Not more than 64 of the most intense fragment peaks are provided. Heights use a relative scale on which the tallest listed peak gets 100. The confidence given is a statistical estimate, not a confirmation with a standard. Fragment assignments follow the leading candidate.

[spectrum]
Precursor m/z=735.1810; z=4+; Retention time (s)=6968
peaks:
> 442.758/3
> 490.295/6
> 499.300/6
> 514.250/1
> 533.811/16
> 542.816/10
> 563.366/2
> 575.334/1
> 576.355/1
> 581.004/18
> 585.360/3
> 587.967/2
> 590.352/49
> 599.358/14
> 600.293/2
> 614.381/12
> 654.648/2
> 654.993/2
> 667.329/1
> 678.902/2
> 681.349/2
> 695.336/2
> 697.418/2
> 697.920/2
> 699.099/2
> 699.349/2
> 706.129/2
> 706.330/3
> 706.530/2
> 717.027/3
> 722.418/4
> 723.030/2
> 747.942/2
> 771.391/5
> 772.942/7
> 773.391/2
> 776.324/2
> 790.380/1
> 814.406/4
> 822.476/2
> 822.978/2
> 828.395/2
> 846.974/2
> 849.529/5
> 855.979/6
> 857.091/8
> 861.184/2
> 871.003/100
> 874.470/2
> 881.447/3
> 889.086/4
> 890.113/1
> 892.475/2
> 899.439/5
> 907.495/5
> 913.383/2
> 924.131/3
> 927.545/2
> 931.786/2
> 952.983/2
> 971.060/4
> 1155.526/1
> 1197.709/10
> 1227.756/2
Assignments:
| m/z | ion |
|---|---|
| 442.758 | b8++ |
| 490.295 | b9-H2O++ |
| 499.300 | b9++ |
| 514.250 | internal PVTSE |
| 533.811 | b10-H2O++ |
| 542.816 | b10++ |
| 563.366 | b5 |
| 581.004 | y17+++ |
| 590.352 | b11-H2O++ |
| 599.358 | b11++ |
| 614.381 | y12++ |
| 678.902 | y13++ |
| 697.418 | b13++ |
| 697.920 | b13++ isotope |
| 722.418 | y14++ |
| 747.942 | b14++ |
| 772.942 | y15++ |
| 822.476 | y16++ |
| 822.978 | y16++ isotope |
| 846.974 | b16-H2O++ |
| 849.529 | y8 |
| 855.979 | b16++ |
| 871.003 | y17++ |
| 927.545 | y18++ |
| 971.060 | y19++ |
| 1197.709 | b11 |
| 1227.756 | y12 |
Candidate peptides:
  RPVPLPHSLSIPVTSEPPALPPKPLAAR (fairly confident, 90%)
Matched intensity: 76%
Backbone bonds with an ion: 11 of 27
Species: Mus musculus

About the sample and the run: This one is from Mus musculus. Sample details: material: hippocampal synaptosomes; treatment: DSSO cross-linking. The protease here was trypsin. Spectra were acquired by CID fragmentation; the instrument was LTQ Orbitrap.